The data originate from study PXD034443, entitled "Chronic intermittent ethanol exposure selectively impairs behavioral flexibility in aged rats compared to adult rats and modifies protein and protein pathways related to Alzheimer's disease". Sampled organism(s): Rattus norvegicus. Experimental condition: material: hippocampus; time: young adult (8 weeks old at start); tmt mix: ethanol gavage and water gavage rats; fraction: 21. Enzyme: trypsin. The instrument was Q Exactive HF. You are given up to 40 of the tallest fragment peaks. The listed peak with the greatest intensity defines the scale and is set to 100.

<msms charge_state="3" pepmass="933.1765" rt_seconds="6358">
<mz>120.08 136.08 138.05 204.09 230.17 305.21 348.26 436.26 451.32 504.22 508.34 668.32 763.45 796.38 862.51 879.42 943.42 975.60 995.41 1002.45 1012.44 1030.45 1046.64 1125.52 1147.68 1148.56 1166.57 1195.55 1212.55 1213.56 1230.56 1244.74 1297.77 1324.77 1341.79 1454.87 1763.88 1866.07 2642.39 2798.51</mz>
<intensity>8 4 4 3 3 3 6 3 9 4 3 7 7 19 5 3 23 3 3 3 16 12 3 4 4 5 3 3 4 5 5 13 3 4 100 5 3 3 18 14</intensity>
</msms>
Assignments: y7 763.45 | y8 862.51 | y9 975.60 | y10 1046.64 | y11 1147.68 | y12 1244.74 | y13 1341.79 | y14 1454.87 | b3 668.32 | b4 796.38 | b5 943.42 | b6 1030.45 | b8 1230.56 | b5-CH4SO 879.42 | b6-H2O 1012.44 | b7-H2O 1125.52 | b8-CH4SO 1166.57 | b8-H2O 1212.55 | a6 1002.45 | immonium F 120.08 | whole tag 305.21 | b8-H2O 13C 1213.56
Call: [TMTpro]-ESM[Oxidation]QM[Oxidation]SLSLLPPTALVGLITFGR, almost certain, 99%
Modifications: a TMTpro tag on the N-terminus, oxidation on M3 and oxidation on M5 | Molecular formula: C118[13C]7H210N28[15N]2O37S2 | Theoretical neutral mass: 2796.5090 Da | Intensity explained: 73% | Backbone bonds with an ion: 13 of 22 | Source protein: Protein transport protein SEC23 (Sec23a, F7F6X6) | Protein positions: 149-171 | Neutral mass: 2796.508 Da | Residues the ladder does not order: E1-M3, L7-S8, G17-R23